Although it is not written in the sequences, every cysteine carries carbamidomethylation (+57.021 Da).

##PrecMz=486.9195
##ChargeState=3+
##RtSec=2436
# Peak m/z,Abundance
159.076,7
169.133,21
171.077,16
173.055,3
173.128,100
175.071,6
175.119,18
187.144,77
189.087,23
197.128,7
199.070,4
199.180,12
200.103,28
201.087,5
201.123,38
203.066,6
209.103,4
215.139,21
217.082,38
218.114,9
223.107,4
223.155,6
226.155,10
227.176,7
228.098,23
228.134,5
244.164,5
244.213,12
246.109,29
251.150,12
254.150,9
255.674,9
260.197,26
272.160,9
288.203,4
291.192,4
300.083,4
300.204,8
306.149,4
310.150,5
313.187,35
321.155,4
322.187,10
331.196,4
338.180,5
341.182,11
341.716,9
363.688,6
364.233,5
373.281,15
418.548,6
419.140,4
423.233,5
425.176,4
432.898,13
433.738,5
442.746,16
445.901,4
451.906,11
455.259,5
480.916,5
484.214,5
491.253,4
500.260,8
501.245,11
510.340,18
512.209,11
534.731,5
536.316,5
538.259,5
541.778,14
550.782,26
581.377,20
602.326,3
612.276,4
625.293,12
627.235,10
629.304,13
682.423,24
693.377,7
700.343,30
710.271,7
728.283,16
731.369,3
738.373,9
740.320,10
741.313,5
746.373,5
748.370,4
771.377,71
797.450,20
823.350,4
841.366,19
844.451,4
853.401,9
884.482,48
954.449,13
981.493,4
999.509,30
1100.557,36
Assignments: 260.197 = y2 +IK, 373.281 = y3 +I, 187.144 = y3 2+, 510.340 = y4 +H, 255.674 = y4 2+, 581.377 = y5 +A, 291.192 = y5 2+, 682.423 = y6 +T, 341.716 = y6 2+, 797.450 = y7 +D, 884.482 = y8 +S, 442.746 = y8 2+, 999.509 = y9 +D, 500.260 = y9 2+, 1100.557 = y10 +T, 550.782 = y10 2+, 246.109 = b3 +SGT, 433.738 = y8-H2O 2+, 981.493 = y9-H2O, 491.253 = y9-H2O 2+, 541.778 = y10-H2O 2+, 228.098 = b3-H2O, 341.182 = b4-H2O, 534.731 = b11-H2O 2+, 218.114 = a3, 480.916 = precursor-H2O 3+, 254.150 = internal-GTI-H2O, 272.160 = internal-GTI, 310.150 = internal-TAH, 322.187 = internal-AHI, 364.233 = internal-HII, 419.140 = internal-TDSD, 423.233 = internal-TAHI, 425.176 = internal-DTAH
Putative peptide: SGTITDSDTAHIIK
Certainty: 99%
Chemical formula: C61H103N17O24
Calculated mass: 1457.7362 Da
Share of listed intensity explained: 40%
Cleavages seen: 10 of 13
Measured neutral mass: 1457.737 Da
Order not shown by the fragments: S1-T3, I13-K14

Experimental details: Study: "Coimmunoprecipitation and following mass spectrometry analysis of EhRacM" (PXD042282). The sample analysed here came from Entamoeba histolytica HM-1:IMSS. Experimental condition: strain: HM-1:IMSS; material: trophozoites; genotype: empty vector (pEhEx-HA mock); treatment: DSP crosslinking; medium: BIS medium; extract: anti-HA co-immunoprecipitation eluate. The digesting enzyme was trypsin. MS used: Orbitrap Fusion Lumos.